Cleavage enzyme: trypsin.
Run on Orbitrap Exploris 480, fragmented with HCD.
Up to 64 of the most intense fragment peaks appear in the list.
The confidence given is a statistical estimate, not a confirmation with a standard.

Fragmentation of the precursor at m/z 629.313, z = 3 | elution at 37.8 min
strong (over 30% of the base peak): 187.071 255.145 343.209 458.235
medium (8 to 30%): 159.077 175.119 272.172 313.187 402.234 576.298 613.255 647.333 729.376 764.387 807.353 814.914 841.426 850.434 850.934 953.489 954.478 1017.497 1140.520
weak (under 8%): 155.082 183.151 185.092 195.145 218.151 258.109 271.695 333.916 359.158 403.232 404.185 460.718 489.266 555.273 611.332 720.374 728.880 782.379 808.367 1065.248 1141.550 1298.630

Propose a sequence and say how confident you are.
  GEATAERPGEAAVASSPSKA, very strong

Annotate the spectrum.
458.24,internal-TAER
187.07,b2
159.08,a2
647.33,y7
402.23,y4
814.91,y17²⁺
850.93,y18²⁺ 13C
313.19,internal-PSK
850.43,y18²⁺
729.38,y8-NH3
576.30,y6
1140.52,b12
841.43,y18-H2O²⁺
764.39,y16²⁺
728.88,y15²⁺
258.11,b3
218.15,y2
489.27,y5
782.38,b17-H2O²⁺
359.16,b4

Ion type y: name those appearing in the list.
y2, y4, y5, y6, y7, y15, y16, y17 and y18.

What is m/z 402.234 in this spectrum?
Peak at m/z 402.234, assigned y4: the last 4 residues (PSKA), charge 1+.

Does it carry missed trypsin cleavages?
1, after K19.

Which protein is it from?
Myristoylated alanine-rich C-kinase substrate (Marcks, P26645), residues 12 to 31.